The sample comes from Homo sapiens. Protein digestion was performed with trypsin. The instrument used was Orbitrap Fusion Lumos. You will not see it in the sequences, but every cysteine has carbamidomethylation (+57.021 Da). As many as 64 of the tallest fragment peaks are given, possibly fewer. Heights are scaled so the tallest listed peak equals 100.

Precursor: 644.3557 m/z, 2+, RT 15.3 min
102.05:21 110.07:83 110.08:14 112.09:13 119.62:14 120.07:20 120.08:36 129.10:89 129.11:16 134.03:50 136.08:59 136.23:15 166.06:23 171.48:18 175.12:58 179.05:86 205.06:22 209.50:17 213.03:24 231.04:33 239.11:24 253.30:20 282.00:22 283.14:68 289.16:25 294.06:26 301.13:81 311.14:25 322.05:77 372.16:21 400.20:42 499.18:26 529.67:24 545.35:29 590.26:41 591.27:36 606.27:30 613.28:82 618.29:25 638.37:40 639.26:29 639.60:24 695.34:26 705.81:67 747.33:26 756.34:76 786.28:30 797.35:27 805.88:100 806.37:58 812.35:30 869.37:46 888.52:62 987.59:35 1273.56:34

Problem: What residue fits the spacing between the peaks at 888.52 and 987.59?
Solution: The gap equals 99.07 and corresponds to valine (V), which has a residue mass of 99.07.

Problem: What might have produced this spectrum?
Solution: YHVHLHVLGGR [secure]

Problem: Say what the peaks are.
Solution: 110.07 = imm(H), 136.08 = imm(Y), 175.12 = y1, 289.16 = y3, 301.13 = b2, 400.20 = b3, 638.37 = y6, 888.52 = y8, 987.59 = y9

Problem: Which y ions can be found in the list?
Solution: y1, y3, y6, y8 and y9.

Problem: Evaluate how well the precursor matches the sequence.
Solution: Calculated m/z 644.3571 implies an error of -2.2 ppm.

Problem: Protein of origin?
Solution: Adenosine 5'-monophosphoramidase HINT1 (HINT1, P49773), residues 109 to 119.

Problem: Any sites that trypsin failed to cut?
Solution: No missed cleavages.